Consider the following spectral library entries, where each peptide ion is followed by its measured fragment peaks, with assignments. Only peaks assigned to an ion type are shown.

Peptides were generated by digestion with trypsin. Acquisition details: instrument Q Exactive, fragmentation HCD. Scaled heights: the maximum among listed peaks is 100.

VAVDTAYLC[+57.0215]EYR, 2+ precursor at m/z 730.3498
102.055 12 imm. E
136.076 100 imm. Y
143.118 44 a2
158.093 12 y1-17
171.113 71 b2
175.119 33 y1
627.257 32 y4
740.338 40 y5
903.401 58 y6
974.440 36 y7
1075.478 36 y8
1190.507 51 y9
1289.579 31 y10
Certainty: confident

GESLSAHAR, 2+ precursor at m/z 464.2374
102.055 14 imm. E
110.072 25 imm. H
112.087 4 imm. R-17
158.092 17 y1-17
159.076 42 a2
173.129 32 SL-28 internal
175.119 69 y1
187.071 42 b2
201.123 12 SL internal
209.104 6 AH internal
229.130 31 y2-17
246.156 15 y2
256.094 18 b3-18
271.145 10 y5^2
274.104 21 b3
296.136 4 SAH internal
371.203 10 y7^2
383.216 19 y3
454.251 30 y4
524.260 5 y5-17
541.284 100 y5
654.367 20 y6
723.383 5 y7-18
741.401 57 y7
Certainty: confident

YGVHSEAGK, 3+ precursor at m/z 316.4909
101.072 4 AG-28 internal
102.055 5 imm. E
110.072 45 imm. H
129.065 4 AG internal
129.102 67 y1-18
130.086 27 y1-17
136.076 100 imm. Y
147.113 31 y1
186.123 6 y2-18
187.107 3 y2-17
189.086 4 SE-28 internal
204.134 15 y2
217.082 4 SE internal
225.098 9 HS internal
275.171 12 y3
294.156 5 GVH internal
305.651 8 y6-18^2
314.656 24 y6^2
392.701 5 y8^2
404.214 3 y4
491.246 16 y5
610.296 3 y6-18
628.304 9 y6
Certainty: confident

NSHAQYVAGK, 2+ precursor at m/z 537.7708
101.071 27 imm. Q
110.072 51 imm. H
129.102 100 y1-18
130.086 38 y1-17
136.076 27 imm. Y
147.113 50 y1
186.124 18 y2-18
204.134 77 y2
275.171 35 y3
321.130 12 b3-18
337.161 7 HAQ internal
339.140 12 b3
363.167 6 AQY internal
410.176 9 b4
437.233 42 y8^2
529.256 12 precursor-17^2
701.299 18 b6
736.398 29 y7
800.360 11 b7
Certainty: confident